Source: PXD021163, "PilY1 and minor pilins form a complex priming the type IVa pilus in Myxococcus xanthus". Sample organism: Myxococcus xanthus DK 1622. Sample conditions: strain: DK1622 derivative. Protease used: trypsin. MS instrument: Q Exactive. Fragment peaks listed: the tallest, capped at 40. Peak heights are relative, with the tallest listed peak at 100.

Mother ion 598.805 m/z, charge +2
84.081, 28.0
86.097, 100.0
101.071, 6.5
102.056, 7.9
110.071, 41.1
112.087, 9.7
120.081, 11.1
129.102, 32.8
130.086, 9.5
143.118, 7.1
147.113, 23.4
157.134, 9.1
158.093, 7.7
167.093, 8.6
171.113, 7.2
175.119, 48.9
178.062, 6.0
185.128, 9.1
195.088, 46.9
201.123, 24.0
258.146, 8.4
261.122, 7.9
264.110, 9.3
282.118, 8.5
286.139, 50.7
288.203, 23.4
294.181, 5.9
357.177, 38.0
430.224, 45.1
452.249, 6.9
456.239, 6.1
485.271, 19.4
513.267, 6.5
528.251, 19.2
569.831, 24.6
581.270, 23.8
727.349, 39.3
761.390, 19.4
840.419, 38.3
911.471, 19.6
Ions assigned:
86.097: imm(L/I)
101.071: imm(Q)
102.056: imm(E)
110.071: imm(H)
112.087: imm(R-NH3)
157.134: internal IA-CO
158.093: y1-NH3
175.119: y1
185.128: internal IA
258.146: a3
286.139: b3
357.177: b4
452.249: b5-H2O
456.239: y8^2+
528.251: y4
581.270: y5-H2O
727.349: y6
911.471: y8
Peptide call: GDIALQAEHSR (high)
Modifications: none
Elemental formula: C49H81N17O18
Monoisotopic mass: 1195.5945 Da
Matched intensity: 52%
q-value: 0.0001
Protein: Cyclic nucleotide-binding domain protein (MXAN_7042, Q1CWR8)
Organism: Myxococcus xanthus
Precursor neutral mass: 1195.595 Da
Order taken from the database: G1-I3, Q6-A7, E8-S10